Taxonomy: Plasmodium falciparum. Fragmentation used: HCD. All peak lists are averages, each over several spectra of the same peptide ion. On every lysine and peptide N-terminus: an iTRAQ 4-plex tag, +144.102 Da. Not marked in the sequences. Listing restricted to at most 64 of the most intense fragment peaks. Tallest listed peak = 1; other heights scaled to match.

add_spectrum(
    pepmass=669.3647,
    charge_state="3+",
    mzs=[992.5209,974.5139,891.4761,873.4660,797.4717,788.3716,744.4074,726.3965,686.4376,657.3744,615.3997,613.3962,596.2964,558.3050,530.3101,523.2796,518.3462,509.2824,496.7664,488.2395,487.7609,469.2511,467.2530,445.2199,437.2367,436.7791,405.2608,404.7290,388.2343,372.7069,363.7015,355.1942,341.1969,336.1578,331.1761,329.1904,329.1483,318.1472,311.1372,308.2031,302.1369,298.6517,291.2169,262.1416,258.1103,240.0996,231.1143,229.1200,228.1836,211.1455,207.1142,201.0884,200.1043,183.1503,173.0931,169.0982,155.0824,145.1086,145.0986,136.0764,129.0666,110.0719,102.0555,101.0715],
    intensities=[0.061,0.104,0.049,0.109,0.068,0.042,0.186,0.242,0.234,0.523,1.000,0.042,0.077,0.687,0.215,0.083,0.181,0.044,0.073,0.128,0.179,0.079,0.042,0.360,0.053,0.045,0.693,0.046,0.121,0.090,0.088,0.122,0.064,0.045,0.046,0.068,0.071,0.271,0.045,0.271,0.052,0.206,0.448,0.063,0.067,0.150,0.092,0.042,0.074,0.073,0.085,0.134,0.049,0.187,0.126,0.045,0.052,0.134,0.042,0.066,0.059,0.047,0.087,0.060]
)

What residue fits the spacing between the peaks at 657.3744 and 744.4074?
With a residue mass of 87.0320, serine (S) matches the gap of 87.0330.

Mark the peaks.
291.2169,y1
405.2608,y2
518.3462,y3
615.3997,y4
308.2031,y4++
686.4376,y5
331.1761,b2
445.2199,b3
558.3050,b4
657.3744,b5
744.4074,b6
891.4761,b7
992.5209,b8
388.2343,y2-NH3
797.4717,y6-NH3
726.3965,b6-H2O
873.4660,b7-H2O
974.5139,b8-H2O
530.3101,a4
145.0986,int(TA-CO)
155.0824,int(TA-H2O)
169.0982,int(AP)
173.0931,int(TA)
183.1503,int(PI-CO)
200.1043,int(QA)
201.0884,int(AE)
211.1455,int(PI)
240.0996,int(EQ-H2O)
258.1103,int(EQ)
302.1369,int(TAE)
311.1372,int(AEQ-H2O)
318.1472,int(SFT-H2O)
329.1483,int(AEQ)
336.1578,int(SFT)
101.0715,imm Q
102.0555,imm E
145.1086,cleaved tag

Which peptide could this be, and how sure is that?
GENIVSFTAEQAPINK
Est. probability: 0.99

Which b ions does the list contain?
b2, b3, b4, b5, b6, b7 and b8.

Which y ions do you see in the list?
y1, y2, y3, y4 and y5.

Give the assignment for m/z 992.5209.
The signal at m/z 992.5209 is annotated b8: the first 8 residues (GENIVSFT), charge 1+.